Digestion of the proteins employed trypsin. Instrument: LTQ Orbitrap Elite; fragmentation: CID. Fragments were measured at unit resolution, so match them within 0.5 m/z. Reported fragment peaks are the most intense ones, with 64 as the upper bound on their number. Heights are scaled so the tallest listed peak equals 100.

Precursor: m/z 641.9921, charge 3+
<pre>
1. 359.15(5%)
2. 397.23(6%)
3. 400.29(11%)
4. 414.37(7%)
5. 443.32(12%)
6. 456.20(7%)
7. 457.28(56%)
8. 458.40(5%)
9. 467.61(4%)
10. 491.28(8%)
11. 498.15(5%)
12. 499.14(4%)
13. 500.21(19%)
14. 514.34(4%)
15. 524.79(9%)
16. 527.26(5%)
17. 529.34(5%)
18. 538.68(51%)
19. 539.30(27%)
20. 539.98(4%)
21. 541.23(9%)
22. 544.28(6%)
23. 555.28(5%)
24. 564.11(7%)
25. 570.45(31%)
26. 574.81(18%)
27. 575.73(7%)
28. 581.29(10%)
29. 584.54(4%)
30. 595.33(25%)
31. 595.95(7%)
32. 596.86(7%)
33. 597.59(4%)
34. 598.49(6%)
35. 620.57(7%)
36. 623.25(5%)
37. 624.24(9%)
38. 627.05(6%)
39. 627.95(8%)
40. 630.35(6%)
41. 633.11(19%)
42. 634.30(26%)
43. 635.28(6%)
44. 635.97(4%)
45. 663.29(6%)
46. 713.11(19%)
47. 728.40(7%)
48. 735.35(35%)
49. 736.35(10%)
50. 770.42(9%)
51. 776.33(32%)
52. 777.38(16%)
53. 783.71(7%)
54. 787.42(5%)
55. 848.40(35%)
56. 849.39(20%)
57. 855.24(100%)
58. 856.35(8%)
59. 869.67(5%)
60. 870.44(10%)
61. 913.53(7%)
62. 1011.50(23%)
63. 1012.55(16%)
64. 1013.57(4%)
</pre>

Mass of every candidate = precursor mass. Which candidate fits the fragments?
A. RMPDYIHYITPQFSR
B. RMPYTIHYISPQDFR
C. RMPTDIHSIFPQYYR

Answer: A
Totals of matched b and y ions: 14 for A, 2 for B and 1 for C.

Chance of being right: 99%
Labelled peaks:
  457.28 b7++
  538.68 b8++
  735.35 y6+
  848.40 y7+
  776.33 b6+
  634.30 y5+
  595.33 b9++
  1011.50 y8+
  849.39 y7+ isotope
  500.21 b4+
  713.11 y11++
  574.81 y9++
  777.38 b6+ isotope
  1012.55 y8+ isotope
  736.35 y6+ isotope
  770.42 y12++
  913.53 b7+
  663.29 b5+